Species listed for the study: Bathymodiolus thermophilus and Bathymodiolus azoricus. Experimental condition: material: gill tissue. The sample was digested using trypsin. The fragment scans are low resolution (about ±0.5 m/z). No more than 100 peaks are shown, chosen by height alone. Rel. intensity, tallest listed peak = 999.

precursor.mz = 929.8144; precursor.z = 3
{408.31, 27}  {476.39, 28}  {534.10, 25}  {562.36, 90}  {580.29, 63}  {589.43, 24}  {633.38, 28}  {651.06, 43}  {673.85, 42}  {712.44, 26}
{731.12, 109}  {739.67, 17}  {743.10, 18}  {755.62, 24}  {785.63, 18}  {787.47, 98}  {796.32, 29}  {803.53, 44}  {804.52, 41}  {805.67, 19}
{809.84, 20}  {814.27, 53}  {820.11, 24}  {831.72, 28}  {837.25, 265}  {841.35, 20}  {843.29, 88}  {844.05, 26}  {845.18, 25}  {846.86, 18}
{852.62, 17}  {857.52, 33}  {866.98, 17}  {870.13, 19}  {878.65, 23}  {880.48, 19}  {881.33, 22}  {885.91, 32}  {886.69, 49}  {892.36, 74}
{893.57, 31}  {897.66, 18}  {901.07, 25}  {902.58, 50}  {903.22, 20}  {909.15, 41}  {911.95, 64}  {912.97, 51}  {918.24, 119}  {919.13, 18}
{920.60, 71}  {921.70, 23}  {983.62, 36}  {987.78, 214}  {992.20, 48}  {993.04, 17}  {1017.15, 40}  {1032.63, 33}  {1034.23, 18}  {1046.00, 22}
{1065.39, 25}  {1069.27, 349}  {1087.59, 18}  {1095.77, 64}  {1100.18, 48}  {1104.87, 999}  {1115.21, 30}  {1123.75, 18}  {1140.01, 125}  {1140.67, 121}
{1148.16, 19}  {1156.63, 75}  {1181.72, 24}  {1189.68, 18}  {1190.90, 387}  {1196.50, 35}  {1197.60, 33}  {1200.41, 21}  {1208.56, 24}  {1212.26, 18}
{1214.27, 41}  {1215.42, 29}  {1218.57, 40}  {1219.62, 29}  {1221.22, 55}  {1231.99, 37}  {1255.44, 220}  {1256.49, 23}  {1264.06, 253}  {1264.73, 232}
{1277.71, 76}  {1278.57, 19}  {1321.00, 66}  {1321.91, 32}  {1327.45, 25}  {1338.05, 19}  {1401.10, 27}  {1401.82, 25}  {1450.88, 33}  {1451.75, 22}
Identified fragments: 562.36 = b5-H2O | 580.29 = b5 | 673.85 = y12++ | 731.12 = y13++ | 787.47 = y14++ | 796.32 = b7-H2O | 837.25 = y15++ or y23-H2O+++ | 843.29 = y23+++ | 918.24 = y8 | 919.13 = y8 isotope | 987.78 = y18++ | 1069.27 = y19++ | 1104.87 = y20++ | 1140.01 = y21++ | 1156.63 = b21++ | 1190.90 = y22++ | 1196.50 = b11-H2O | 1197.60 = b11-H2O isotope | 1218.57 = y11 | 1219.62 = y11 isotope | 1221.22 = b22++ | 1255.44 = y23-H2O++ or y23-NH3++ | 1264.06 = y23++ | 1277.71 = b23++ | 1327.45 = b12
Possible peptides:
- IFM[+15.9949]TAAYSDVVLNKGENSELLEISK | very likely, 90%
Mods: oxidation on M3 | Chemical formula: C123H199N29O42S | Calculated monoisotopic mass: 2786.4048 Da | Share of listed intensity explained: 60% | Backbone bonds with an ion: 14 of 24 | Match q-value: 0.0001 | Measured neutral mass: 2786.421 Da | Order not fixed by the main ion series: I1-F2, S8-V11, G15-N17, S18-L21, S24-K25